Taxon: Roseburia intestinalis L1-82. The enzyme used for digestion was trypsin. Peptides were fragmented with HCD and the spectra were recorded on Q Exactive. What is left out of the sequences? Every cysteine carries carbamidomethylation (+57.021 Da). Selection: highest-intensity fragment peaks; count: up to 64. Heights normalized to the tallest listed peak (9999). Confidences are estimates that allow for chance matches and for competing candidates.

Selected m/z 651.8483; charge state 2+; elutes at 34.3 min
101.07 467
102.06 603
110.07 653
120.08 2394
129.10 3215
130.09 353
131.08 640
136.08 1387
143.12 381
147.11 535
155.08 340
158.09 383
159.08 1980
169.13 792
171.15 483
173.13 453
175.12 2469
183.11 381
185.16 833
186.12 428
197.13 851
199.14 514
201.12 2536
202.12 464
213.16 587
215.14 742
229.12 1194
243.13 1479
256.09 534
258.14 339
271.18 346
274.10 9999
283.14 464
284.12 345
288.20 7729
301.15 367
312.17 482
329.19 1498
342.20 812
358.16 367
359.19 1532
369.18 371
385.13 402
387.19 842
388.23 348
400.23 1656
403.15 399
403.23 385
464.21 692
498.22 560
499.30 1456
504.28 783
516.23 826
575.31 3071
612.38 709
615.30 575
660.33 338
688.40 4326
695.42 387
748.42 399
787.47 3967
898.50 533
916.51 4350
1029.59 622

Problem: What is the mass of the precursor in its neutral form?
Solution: Computed: 1301.682 Da. Method: (m/z − 1.00728) × 2.

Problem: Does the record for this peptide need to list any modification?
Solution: No.

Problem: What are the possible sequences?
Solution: TGDIEVIATDIR
Probability: 0.99

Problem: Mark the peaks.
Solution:
102.06	Imm-E
131.08	a2
158.09	y1-NH3
159.08	b2
175.12	y1
185.16	int. VI-CO
201.12	int. DI-CO
213.16	int. VI
215.14	int. IE-CO
229.12	int. DI
243.13	int. IE
256.09	b3-H2O
271.18	y2-NH3
274.10	b3
288.20	y2
342.20	int. IEV
358.16	int. DIE
359.19	a4
369.18	b4-H2O
387.19	b4
403.23	y3
498.22	b5-H2O
504.28	y4
516.23	b5
575.31	y5
615.30	b6
688.40	y6
787.47	y7
898.50	y8-H2O
916.51	y8
1029.59	y9
Likely also present: DGKYPVLNSAM(ox)M(ox)LVAPGR/3 at m/z 651.00, with b3 301.15, y3 329.19, y4 400.23, b4 464.21, y5 499.30, y6 612.38, b6 660.33